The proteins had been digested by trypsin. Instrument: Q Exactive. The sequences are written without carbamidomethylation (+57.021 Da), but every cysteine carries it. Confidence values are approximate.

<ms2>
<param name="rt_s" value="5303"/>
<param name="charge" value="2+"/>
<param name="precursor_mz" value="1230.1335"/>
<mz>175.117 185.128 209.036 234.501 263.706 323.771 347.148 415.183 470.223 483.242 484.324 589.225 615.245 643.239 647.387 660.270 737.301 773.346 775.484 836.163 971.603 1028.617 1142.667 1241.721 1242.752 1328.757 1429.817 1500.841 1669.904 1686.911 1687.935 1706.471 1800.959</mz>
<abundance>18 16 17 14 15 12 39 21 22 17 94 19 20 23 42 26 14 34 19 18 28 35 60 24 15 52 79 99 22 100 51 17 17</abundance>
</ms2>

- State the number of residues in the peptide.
  22 amino acid residues.

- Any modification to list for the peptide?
  Modifications to report: none.

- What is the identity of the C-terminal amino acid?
  R, that is, arginine.

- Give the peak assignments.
  y1 +R at 175.12; y4 +PVI at 484.32; y5 +Y at 647.39; y6 +K at 775.48; y8 +PV at 971.60; y9 +G at 1028.62; y10 +N at 1142.67; y11 +V at 1241.72; y12 +S at 1328.76; y13 +T at 1429.82; y14 +A at 1500.84; y15 +W at 1686.91; b2 +AI at 185.13; b4 +DD at 415.18; b6 +MN at 660.27; b7 +L at 773.35; y15-NH3 at 1669.90; b6-NH3 at 643.24

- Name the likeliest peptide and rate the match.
  AIDDMNLWATSVNGPVKYPVIR [0.99]

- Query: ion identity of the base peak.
  m/z 1686.911 is labelled y15, which refers to the last 15 residues (WATSVNGPVKYPVIR), charge 1+.

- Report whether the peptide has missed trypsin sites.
  1, located after K17.

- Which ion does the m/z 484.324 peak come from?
  The annotation at m/z 484.324 is y4, which stands for the last 4 residues (PVIR), charge 1+.

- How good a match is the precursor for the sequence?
  The expected m/z is 1230.1412, making the error -6.3 ppm.